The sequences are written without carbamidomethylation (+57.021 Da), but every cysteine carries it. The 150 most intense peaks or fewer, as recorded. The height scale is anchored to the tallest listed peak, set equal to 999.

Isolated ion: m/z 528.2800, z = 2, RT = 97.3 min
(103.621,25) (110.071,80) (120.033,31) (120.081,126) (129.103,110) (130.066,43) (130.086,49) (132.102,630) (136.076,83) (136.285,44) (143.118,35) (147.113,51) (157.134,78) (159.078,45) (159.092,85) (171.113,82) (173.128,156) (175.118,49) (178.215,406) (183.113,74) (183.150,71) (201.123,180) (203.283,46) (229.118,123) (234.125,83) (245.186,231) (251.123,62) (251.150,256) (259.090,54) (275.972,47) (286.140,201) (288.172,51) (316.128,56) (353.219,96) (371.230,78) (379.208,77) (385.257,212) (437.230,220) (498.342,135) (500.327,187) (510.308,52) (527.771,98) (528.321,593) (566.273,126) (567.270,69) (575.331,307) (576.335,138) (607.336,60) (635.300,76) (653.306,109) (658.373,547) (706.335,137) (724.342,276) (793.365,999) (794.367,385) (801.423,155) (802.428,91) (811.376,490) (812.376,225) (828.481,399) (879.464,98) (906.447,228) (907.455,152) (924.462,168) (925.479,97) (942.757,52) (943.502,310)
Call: IHWESASLL
Confidence in the match: very strong
Modified residues: none
Molecular formula: C49H74N12O14
Error: +0.7 ppm
Specificity: one end was not made by the enzyme
Order not shown by the fragments: I1-H2
Identified fragments:
| m/z | ion |
|---|---|
| 132.102 | y1+ |
| 245.186 | y2+ |
| 251.150 | b2+ |
| 437.230 | b3+ |
| 566.273 | b4+ |
| 653.306 | b5+ |
| 724.342 | b6+ |
| 811.376 | b7+ |
| 924.462 | b8+ |
| 635.300 | b5-H2O+ |
| 706.335 | b6-H2O+ |
| 793.365 | b7-H2O+ |
| 906.447 | b8-H2O+ |
| 159.078 | int. SA |
| 173.128 | int. SL-CO |
| 183.113 | int. SL-H2O |
| 201.123 | int. SL |
| 316.128 | int. WE |
| 110.071 | Imm-H |
| 159.092 | Imm-W |
| 794.367 | b7-H2O+ isotope |
| 812.376 | b7+ isotope |
| 907.455 | b8-H2O+ isotope |

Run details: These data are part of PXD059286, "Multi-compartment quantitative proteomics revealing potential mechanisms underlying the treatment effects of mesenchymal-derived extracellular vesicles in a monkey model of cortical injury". Sample origin: Macaca mulatta. Experimental condition: material: depleted plasma; health: cortical injury of primary motor cortex; time: 14 days after injury (before second infusion). Protein digestion was performed with trypsin. Mass spectrometer Orbitrap Fusion Lumos, fragmentation HCD.